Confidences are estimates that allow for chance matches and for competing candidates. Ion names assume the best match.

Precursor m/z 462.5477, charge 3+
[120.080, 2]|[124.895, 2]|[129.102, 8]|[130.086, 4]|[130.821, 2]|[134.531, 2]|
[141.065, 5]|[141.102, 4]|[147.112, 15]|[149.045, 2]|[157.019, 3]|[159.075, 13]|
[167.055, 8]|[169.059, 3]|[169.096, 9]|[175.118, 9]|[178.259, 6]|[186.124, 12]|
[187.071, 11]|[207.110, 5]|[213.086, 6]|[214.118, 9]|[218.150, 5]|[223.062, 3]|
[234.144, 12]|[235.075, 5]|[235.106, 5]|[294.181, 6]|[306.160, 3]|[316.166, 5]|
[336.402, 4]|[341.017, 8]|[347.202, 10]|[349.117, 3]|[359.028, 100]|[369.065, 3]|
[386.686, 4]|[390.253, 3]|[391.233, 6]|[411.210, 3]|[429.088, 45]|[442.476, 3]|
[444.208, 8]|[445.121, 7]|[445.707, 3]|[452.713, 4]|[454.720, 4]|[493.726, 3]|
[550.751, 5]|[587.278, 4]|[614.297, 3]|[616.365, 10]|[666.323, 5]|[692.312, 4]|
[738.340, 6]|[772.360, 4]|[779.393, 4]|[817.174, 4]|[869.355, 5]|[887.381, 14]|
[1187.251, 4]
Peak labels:
147.112: y1 +K
234.144: y2 +S
587.278: y5 +HSE
772.360: y7 +GQ
386.686: y7++
887.381: y8 +N(+0.98)
493.726: y9++ +V
550.751: y10++ +N
187.071: b2 +DA
129.102: y1-H2O
130.086: y1-NH3
169.059: b2-H2O
159.075: a2
Match: DAVNVN(+0.98)GQHSESK
Match probability: 99%
Alternatives: none close
Chemical formula: C55H88N18O24 | Calculated mass: 1384.6219 Da | Mass error: -0.4 ppm | Bond coverage: 8 of 12 | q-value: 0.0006 | Observed mass: 1384.621 Da | Order not shown by the fragments: D1-A2, G7-Q8, H9-E11

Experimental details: Experimental condition: organism: Saccharomyces cerevisiae. Peptides were produced with trypsin as the protease. Fragmentation method: HCD.